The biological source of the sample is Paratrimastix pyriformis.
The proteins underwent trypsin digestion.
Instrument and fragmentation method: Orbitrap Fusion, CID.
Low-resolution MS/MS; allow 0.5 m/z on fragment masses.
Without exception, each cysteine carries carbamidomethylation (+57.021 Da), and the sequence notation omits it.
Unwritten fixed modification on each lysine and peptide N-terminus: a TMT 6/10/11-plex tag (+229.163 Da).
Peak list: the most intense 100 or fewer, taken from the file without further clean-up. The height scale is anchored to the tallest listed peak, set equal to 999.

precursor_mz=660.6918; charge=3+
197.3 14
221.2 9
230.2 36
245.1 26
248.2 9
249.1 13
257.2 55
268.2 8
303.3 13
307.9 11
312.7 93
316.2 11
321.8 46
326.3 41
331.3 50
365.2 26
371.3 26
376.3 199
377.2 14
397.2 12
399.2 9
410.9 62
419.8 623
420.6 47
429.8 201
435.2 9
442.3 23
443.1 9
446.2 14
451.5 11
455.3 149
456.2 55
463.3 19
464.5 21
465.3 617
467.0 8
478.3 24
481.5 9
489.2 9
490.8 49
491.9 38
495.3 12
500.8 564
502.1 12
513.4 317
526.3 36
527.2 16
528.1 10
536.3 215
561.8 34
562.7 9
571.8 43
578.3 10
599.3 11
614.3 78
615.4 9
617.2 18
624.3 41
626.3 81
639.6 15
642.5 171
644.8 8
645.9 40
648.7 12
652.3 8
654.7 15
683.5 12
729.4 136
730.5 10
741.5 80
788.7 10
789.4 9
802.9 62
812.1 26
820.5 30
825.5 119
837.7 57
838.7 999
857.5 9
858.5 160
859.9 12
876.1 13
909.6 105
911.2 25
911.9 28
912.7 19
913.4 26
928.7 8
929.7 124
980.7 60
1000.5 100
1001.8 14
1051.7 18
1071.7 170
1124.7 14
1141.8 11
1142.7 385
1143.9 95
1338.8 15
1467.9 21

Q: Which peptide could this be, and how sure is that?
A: TPWDEAAAAPVEHK, probability 0.99

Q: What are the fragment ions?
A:
257.2,y2²⁺
331.3,b1
371.3,y4²⁺
376.3,y1
377.2,y1+i
419.8,y5²⁺
429.8,b5²⁺
455.3,y6²⁺
465.3,b6²⁺
490.8,y7²⁺
500.8,b7²⁺
513.4,y2
526.3,y8²⁺
536.3,b8²⁺
561.8,y9²⁺
571.8,b9²⁺
614.3,b3
615.4,b3+i
626.3,y10²⁺
642.5,y3
729.4,b4
730.5,b4+i
741.5,y4
802.9,b13²⁺
820.5,y5-H2O
825.5,y13²⁺
838.7,y5
858.5,b5
909.6,y6
929.7,b6
980.7,y7
1000.5,b7
1071.7,b8
1142.7,b9
1467.9,b12